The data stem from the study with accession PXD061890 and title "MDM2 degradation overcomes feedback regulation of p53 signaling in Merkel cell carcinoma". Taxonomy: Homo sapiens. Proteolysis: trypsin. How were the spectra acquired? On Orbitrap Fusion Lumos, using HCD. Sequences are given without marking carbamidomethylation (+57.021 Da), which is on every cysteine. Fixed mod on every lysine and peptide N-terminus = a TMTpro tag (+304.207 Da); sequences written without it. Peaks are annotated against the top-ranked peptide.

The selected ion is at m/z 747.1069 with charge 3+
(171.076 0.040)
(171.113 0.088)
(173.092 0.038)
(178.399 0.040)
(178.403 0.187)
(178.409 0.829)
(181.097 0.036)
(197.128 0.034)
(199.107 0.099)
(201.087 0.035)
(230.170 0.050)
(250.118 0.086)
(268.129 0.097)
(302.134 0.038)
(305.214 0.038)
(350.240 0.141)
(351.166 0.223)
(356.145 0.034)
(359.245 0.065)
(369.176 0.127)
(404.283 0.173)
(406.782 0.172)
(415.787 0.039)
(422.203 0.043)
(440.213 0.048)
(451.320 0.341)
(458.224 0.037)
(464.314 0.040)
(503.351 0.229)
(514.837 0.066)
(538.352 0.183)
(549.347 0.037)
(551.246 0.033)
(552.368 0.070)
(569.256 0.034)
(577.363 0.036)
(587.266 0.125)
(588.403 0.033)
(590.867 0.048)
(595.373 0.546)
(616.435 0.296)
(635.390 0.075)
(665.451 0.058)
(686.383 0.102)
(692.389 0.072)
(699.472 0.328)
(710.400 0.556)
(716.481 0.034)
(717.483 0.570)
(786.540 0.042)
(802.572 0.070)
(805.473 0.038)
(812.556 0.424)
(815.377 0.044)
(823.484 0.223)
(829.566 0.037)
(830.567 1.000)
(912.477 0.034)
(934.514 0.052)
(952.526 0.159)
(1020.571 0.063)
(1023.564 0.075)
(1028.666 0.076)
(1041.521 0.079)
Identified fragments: 451.320 is y1 +K, 538.352 is y2 +S, 595.373 is y3 +G, 710.400 is y4 +D, 823.484 is y5 +L, 952.526 is y6 +E, 1023.564 is y7 +A, 404.283 is b1 +V, 503.351 is b2 +V, 616.435 is b3 +I, 717.483 is b4 +T, 830.567 is b5 +L, 1028.666 is b7 +PT, 577.363 is y3-H2O, 692.389 is y4-H2O, 805.473 is y5-H2O, 934.514 is y6-H2O, 699.472 is b4-H2O, 812.556 is b5-H2O, 802.572 is a5, 171.113 is internal PT-CO, 173.092 is internal TA, 181.097 is internal PT-H2O, 199.107 is internal PT, 201.087 is internal AE, 302.134 is internal TAE, 458.224 is internal PTSTA, 587.266 is internal PTSTAE, 305.214 is intact tag
Sequence: VVITLPTSTAELDGSK
Probability: 99%
PTMs: only the fixed ones | Molecular formula: C87[13C]14H173N19[15N]4O32 | Precursor mass error: +0.9 ppm | Backbone bonds with an ion: 13 of 15 | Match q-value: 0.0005 | Protein match: Dyslexia-associated protein KIAA0319-like protein (KIAA0319L, Q8IZA0) | Position in protein: 701-716 | Species: Homo sapiens | Precursor neutral mass: 2238.299 Da